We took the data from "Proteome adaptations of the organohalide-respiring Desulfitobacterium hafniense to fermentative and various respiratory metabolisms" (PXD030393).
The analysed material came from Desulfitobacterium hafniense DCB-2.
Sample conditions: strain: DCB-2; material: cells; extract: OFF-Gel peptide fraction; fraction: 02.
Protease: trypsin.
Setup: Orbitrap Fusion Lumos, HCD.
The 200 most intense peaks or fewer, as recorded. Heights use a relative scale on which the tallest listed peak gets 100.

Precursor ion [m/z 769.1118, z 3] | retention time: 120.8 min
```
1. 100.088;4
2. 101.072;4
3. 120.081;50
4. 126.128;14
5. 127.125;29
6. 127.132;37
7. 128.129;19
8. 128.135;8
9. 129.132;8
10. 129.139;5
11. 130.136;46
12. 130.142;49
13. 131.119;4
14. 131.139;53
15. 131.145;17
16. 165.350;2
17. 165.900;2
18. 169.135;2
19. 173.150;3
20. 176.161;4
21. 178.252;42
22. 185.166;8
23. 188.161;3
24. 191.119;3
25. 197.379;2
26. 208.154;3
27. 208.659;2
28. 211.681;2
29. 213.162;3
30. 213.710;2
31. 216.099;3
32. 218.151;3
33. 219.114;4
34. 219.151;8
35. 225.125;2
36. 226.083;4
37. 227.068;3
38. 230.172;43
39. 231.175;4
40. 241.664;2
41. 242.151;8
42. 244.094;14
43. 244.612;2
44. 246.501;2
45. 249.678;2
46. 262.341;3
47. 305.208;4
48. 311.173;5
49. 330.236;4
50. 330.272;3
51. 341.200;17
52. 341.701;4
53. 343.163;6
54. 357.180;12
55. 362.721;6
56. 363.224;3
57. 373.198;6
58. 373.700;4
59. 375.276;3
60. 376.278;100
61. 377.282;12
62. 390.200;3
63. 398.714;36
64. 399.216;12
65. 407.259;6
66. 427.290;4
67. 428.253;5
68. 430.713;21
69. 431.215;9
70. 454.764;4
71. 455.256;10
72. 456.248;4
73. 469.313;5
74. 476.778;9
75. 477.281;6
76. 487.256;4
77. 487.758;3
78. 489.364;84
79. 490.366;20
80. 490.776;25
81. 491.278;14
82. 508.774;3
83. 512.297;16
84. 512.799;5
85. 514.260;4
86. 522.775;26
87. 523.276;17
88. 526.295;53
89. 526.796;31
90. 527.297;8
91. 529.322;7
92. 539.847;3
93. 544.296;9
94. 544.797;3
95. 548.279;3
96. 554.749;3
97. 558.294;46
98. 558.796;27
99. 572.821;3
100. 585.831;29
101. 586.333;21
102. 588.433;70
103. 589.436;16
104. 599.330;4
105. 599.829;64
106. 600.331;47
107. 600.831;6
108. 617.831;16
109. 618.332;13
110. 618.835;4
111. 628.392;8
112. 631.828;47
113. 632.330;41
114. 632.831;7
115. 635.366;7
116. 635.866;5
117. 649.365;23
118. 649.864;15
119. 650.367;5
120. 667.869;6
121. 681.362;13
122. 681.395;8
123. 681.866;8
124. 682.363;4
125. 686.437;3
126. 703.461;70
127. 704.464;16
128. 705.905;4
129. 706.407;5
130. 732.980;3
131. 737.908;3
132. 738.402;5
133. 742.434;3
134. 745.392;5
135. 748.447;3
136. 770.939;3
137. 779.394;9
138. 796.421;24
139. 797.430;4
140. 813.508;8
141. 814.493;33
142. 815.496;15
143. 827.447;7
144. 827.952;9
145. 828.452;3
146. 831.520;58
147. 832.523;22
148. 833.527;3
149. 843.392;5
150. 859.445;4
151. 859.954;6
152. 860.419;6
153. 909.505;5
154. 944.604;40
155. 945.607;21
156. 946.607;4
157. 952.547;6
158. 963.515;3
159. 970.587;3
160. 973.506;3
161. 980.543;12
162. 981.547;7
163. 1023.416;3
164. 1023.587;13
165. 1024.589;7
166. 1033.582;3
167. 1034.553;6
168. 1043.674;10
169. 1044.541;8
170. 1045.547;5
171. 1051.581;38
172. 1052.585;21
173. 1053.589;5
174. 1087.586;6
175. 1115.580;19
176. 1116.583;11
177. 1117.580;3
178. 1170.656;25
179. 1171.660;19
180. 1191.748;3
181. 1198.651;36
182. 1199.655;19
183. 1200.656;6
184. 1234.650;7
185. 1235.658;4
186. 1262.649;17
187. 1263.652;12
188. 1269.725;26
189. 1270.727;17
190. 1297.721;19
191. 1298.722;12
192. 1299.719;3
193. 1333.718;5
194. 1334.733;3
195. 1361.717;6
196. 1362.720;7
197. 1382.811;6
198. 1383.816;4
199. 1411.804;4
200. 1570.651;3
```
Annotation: 376.278 -> y1 +K(tmt); 489.364 -> y2 +L; 588.433 -> y3 +V; 703.461 -> y4 +D; 831.520 -> y5 +Q; 944.604 -> y6 +I; 1043.674 -> y7 +V; 745.392 -> b4; 373.198 -> b4^2; 860.419 -> b5 +D; 430.713 -> b5^2; 973.506 -> b6 +L; 487.256 -> b6^2; 1044.541 -> b7 +A; 522.775 -> b7^2; 1115.580 -> b8 +A; 558.294 -> b8^2; 1262.649 -> b9 +F; 631.828 -> b9^2; 1361.717 -> b10 +V; 681.362 -> b10^2; 737.908 -> b11^2 +I; 859.445 -> b13^2 +QD; 686.437 -> y4-NH3; 813.508 -> y5-H2O; 814.493 -> y5-NH3; 407.259 -> y5-H2O^2; 469.313 -> b2-CH4SO; 681.395 -> b4-CH4SO; 796.421 -> b5-CH4SO; 843.392 -> b5-NH3; 909.505 -> b6-CH4SO; 980.543 -> b7-CH4SO; 514.260 -> b7-NH3^2; 1051.581 -> b8-CH4SO; 1198.651 -> b9-CH4SO; 1297.721 -> b10-CH4SO; 1087.586 -> a8; 1234.650 -> a9; 1333.718 -> a10; 185.166 -> int VI-CO; 191.119 -> int AF-CO; 213.162 -> int VI; 216.099 -> int QD-CO; 219.114 -> int AF; 242.151 -> int IQ; 244.094 -> int QD; 343.163 -> int QDV; 357.180 -> int IQD; 456.248 -> int VIQD; 101.072 -> immonium Q; 120.081 -> immonium F; 230.172 -> cleaved tag; 126.128 -> reporter ion; 127.125 -> reporter ion; 127.132 -> reporter ion; 128.129 -> reporter ion; 128.135 -> reporter ion; 129.132 -> reporter ion; 129.139 -> reporter ion; 130.136 -> reporter ion; 130.142 -> reporter ion; 131.139 -> reporter ion; 131.145 -> reporter ion; 231.175 -> cleaved tag isotope; 373.700 -> b4^2 isotope; 377.282 -> y1 isotope; 431.215 -> b5^2 isotope; 487.758 -> b6^2 isotope; 490.366 -> y2 isotope; 523.276 -> b7^2 isotope; 558.796 -> b8^2 isotope; 589.436 -> y3 isotope; 632.330 -> b9^2 isotope; 632.831 -> b9^2 2nd isotope; 681.866 -> b10^2 isotope; 682.363 -> b10^2 2nd isotope; 704.464 -> y4 isotope; 797.430 -> b5-CH4SO isotope; 815.496 -> y5-NH3 isotope; 832.523 -> y5 isotope; 833.527 -> y5 2nd isotope; 859.954 -> b13^2 isotope; 945.607 -> y6 isotope; 946.607 -> y6 2nd isotope; 981.547 -> b7-CH4SO isotope; 1045.547 -> b7 isotope; 1052.585 -> b8-CH4SO isotope; 1053.589 -> b8-CH4SO 2nd isotope; 1116.583 -> b8 isotope; 1117.580 -> b8 2nd isotope; 1199.655 -> b9-CH4SO isotope; 1200.656 -> b9-CH4SO 2nd isotope; 1235.658 -> a9 isotope; 1263.652 -> b9 isotope; 1298.722 -> b10-CH4SO isotope; 1299.719 -> b10-CH4SO 2nd isotope; 1334.733 -> a10 isotope; 1362.720 -> b10 isotope
Best hit: (tmt)-M(ox)RPDDLAAFVIQDVLK(tmt)
Estimated confidence: 90%
Other contenders: (tmt)-MRP(ox)DDLAAFVIQDVLK(tmt), 5%
Mods: a TMT 6/10/11-plex tag on the N-terminus, oxidation on M1 and a TMT 6/10/11-plex tag on K16
Precursor mass error: +9.5 ppm